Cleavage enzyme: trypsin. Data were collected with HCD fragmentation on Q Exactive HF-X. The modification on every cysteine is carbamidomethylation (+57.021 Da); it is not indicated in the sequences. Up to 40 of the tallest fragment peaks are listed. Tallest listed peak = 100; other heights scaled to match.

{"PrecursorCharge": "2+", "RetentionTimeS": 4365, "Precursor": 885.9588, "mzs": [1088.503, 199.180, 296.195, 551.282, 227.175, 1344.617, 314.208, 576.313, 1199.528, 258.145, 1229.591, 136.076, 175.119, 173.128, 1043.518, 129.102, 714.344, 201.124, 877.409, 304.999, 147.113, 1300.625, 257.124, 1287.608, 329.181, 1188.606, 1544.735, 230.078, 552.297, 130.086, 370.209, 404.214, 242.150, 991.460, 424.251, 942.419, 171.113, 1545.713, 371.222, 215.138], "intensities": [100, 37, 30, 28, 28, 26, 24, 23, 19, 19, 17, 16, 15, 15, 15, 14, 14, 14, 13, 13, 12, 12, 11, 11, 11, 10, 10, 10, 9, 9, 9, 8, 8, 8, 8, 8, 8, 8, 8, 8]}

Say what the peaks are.
y1-H2O: 129.102
y1-NH3: 130.086
imm Y: 136.076
y1: 147.113
internal LG: 171.113
internal LS-CO: 173.128
a2: 199.180
internal LS: 201.124
b2: 227.175
internal LGA: 242.150
internal GAQ: 257.124
y2-H2O: 258.145
b3-H2O: 296.195
b3: 314.208
internal SLGA: 329.181
internal LGAQ: 370.209
y3: 404.214
y4: 551.282
y5: 714.344
y6: 877.409
y7: 991.460
y8: 1088.503
y9-NH3: 1199.528
y10: 1287.608
y11: 1344.617
y13: 1544.735

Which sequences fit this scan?
1. LLSLGAQPNYYFQEK, 0.99

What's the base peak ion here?
That peak, m/z 1088.503, is y8: the last 8 residues (PNYYFQEK), charge 1+.